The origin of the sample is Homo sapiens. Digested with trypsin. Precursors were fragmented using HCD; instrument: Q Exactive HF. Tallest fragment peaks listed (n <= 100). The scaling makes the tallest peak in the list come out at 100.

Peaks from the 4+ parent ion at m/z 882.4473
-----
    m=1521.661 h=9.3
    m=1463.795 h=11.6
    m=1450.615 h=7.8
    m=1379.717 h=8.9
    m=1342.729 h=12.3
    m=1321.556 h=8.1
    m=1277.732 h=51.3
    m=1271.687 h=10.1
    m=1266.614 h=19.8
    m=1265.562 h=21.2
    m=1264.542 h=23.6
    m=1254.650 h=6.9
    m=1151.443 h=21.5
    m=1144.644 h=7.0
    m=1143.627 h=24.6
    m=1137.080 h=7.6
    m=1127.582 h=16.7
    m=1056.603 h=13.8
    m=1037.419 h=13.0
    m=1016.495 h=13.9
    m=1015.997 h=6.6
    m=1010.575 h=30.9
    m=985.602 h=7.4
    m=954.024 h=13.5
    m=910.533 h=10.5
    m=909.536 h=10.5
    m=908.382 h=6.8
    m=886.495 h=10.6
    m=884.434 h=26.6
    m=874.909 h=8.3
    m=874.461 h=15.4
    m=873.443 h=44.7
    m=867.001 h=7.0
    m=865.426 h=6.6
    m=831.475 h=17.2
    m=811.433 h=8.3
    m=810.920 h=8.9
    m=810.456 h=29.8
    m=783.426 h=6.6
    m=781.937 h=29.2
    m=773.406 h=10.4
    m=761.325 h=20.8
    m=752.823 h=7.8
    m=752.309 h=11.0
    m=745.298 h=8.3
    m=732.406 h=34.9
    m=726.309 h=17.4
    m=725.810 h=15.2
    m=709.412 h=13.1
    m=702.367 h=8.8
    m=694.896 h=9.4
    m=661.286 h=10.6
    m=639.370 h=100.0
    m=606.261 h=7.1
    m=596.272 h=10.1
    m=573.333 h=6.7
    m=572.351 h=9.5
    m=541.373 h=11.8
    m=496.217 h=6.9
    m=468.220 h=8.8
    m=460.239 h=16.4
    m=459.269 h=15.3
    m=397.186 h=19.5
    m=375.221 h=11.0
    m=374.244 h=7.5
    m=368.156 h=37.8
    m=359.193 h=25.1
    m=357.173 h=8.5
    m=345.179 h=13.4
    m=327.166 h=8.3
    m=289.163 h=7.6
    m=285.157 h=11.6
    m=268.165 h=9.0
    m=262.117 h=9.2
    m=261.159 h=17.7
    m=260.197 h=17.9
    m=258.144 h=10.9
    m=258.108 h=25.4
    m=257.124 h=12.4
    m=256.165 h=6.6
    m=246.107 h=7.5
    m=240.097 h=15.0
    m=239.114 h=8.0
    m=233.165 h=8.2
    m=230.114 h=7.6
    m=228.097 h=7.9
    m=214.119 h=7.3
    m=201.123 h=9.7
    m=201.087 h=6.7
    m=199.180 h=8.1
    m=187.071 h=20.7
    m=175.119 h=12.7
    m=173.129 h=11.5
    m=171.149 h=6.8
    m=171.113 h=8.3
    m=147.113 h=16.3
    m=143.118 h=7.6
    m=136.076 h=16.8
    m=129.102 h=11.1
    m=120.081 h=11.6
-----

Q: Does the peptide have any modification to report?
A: No, none to report.

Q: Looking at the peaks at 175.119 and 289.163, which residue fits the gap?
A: The residue matching the gap of 114.044 is asparagine (N), residue mass 114.043.

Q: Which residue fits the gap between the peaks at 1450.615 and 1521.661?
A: The spacing of 71.046 matches alanine (A), whose residue mass is 71.037.

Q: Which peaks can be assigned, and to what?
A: 175.119 [y1], 289.163 [y2], 459.269 [y4], 572.351 [y5], 709.412 [y6], 810.456 [y7], 909.536 [y8], 1010.575 [y9], 375.221 [y10^3], 1277.732 [y12], 639.370 [y12^2], 1463.795 [y14], 732.406 [y14^2], 781.937 [y15^2], 831.475 [y16^2], 867.001 [y17^2], 954.024 [y19^2], 201.123 [b2], 908.382 [b7], 1037.419 [b8], 1264.542 [b11], 1321.556 [b12], 661.286 [b12^2], 1450.615 [b13], 725.810 [b13^2], 1521.661 [b14], 761.325 [b14^2], 694.896 [y13-H2O^2], 173.129 [a2], 143.118 [int GI-CO], 171.113 [int GI], 187.071 [int EG], 201.087 [int EA], 214.119 [int VN], 228.097 [int SSA-H2O], 239.114 [int TH], 240.097 [int GEA-H2O], 246.107 [int SSA], 256.165 [int VVG], 258.108 [int GEA], 258.144 [int AVS], 268.165 [int PGI], 285.157 [int AVN], 345.179 [int AVSS], 136.076 [Imm-Y], 726.309 [b13^2 13C], 910.533 [y8 13C]

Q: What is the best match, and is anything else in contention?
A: TVEDHYYEGGIGEAVSSAVVGEPGITVTHLAVNR
Confidence: 99%